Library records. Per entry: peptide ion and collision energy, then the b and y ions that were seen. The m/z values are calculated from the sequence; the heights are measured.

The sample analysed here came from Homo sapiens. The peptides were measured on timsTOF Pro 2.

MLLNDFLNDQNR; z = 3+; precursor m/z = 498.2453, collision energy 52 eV
175.119 : 56 y1
245.132 : 8 b2
289.162 : 42 y2
358.216 : 27 b3
417.220 : 100 y3
472.259 : 22 b4
532.247 : 32 y4
587.286 : 38 b5
646.290 : 36 y5
759.374 : 56 y6
906.443 : 13 y7
1021.470 : 35 y8
1135.513 : 28 y9

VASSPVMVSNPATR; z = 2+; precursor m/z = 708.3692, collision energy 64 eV
171.113 : 24 b2
175.119 : 21 y1
258.145 : 19 b3
276.167 : 13 y2
345.177 : 10 b4
347.204 : 19 y3
442.230 : 12 b5
444.257 : 43 y4
541.298 : 9 b6
558.299 : 15 y5
645.331 : 100 y6
672.339 : 15 b7
744.400 : 82 y7
771.407 : 3 b8
858.439 : 10 b9
875.440 : 85 y8
974.509 : 25 y9
1071.562 : 82 y10
1158.594 : 11 y11
1245.626 : 19 y12
1316.663 : 5 y13

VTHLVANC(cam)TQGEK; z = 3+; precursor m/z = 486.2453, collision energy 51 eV
276.155 : 25 y2
333.177 : 30 y3
338.182 : 100 b3
451.266 : 71 b4
461.235 : 72 y4
550.335 : 89 b5
562.283 : 51 y5
722.314 : 75 y6

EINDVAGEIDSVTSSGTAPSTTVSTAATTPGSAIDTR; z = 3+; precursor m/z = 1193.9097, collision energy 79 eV
243.134 : 17 b2
276.167 : 59 y2
357.177 : 34 b3
360.188 : 40 y7^2+
391.194 : 22 y3
472.204 : 72 b4
504.278 : 11 y4
509.762 : 28 y10^2+
545.280 : 25 y11^2+
571.272 : 43 b5
575.315 : 31 y5
631.323 : 25 y13^2+
642.309 : 22 b6
662.347 : 5 y6
699.331 : 22 b7
719.368 : 22 y7
816.421 : 100 y8
828.373 : 45 b8
917.463 : 30 y19^2+
917.469 : 35 y9
941.457 : 23 b9
952.982 : 24 y20^2+
1018.516 : 24 y10
1032.016 : 39 y22^2+
1056.484 : 23 b10
1075.532 : 22 y23^2+
1089.553 : 46 y11
1160.591 : 43 y12
1169.572 : 29 y25^2+
1242.585 : 16 b12
1261.638 : 18 y13
1262.622 : 20 y27^2+
1343.633 : 11 b13
1348.670 : 23 y14
1430.665 : 5 b14
1447.739 : 4 y15
1469.710 : 19 y31^2+
1505.228 : 20 y32^2+
1517.697 : 9 b15
1548.786 : 33 y16
1746.803 : 32 b18
1833.919 : 12 y19

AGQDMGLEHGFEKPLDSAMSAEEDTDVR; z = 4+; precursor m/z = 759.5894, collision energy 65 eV
274.187 : 47 y2
372.151 : 42 b4
389.214 : 44 y3
467.709 : 48 y8^2+
490.262 : 33 y4
605.289 : 41 y5
713.294 : 15 y13^2+
734.332 : 41 y6
769.836 : 39 y14^2+
802.340 : 32 b8
805.885 : 35 b15^2+
818.362 : 100 y15^2+
863.374 : 38 y7
863.399 : 33 b16^2+
934.411 : 12 y8
939.399 : 8 b9
996.420 : 26 b10
1021.443 : 32 y9
1051.469 : 21 b20^2+
1143.489 : 24 b11
1152.484 : 17 y10
1223.521 : 25 y11
1272.531 : 37 b12
1273.544 : 22 b24^2+
1310.553 : 29 y12
1400.626 : 22 b13
1425.580 : 44 y13
1763.812 : 33 y16

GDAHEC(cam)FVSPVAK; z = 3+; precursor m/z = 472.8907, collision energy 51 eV
173.056 : 54 b2
207.639 : 71 y4^2+
218.150 : 56 y2
244.093 : 58 b3
317.218 : 100 y3
381.152 : 17 b4
414.271 : 91 y4
501.303 : 50 y5
510.194 : 66 b5
600.372 : 39 y6
670.225 : 37 b6
747.440 : 45 y7
817.293 : 48 b7